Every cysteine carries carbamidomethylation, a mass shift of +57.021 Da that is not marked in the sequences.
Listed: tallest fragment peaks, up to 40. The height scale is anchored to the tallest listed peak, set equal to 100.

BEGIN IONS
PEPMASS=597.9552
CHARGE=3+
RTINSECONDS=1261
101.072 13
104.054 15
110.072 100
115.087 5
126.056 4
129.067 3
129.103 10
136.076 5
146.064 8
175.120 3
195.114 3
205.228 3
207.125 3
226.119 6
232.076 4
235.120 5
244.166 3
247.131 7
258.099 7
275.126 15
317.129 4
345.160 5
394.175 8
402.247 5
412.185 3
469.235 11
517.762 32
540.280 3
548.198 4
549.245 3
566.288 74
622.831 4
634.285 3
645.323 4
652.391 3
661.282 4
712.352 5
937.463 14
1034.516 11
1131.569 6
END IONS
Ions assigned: [(175.120, "y1"), (712.352, "y7"), (937.463, "y9"), (469.235, "y9^2"), (1034.516, "y10"), (517.762, "y10^2"), (1131.569, "y11"), (566.288, "y11^2"), (622.831, "y12^2"), (317.129, "b3"), (548.198, "b5"), (661.282, "b6"), (129.067, "int. GA"), (195.114, "int. PP"), (226.119, "int. PQ"), (232.076, "int. CA"), (345.160, "int. CAL"), (101.072, "imm(Q)"), (104.054, "imm(M)"), (110.072, "imm(H)")]
Plausible peptides:
1. MGQCALPPPQGQHSGAR: probable
Modified residues: only the fixed ones | Monoisotopic mass: 1790.8305 Da | Error: +7.4 ppm | Stretches of unproven order: M1-Q3, C4-A5, P9-Q10, G11-A16

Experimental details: The sample comes from Homo sapiens. Sample details: strain: U2OS; material: cells; method: Q Exactive HF; fraction: F2. The proteins had been digested by trypsin. Method used for fragmentation: HCD.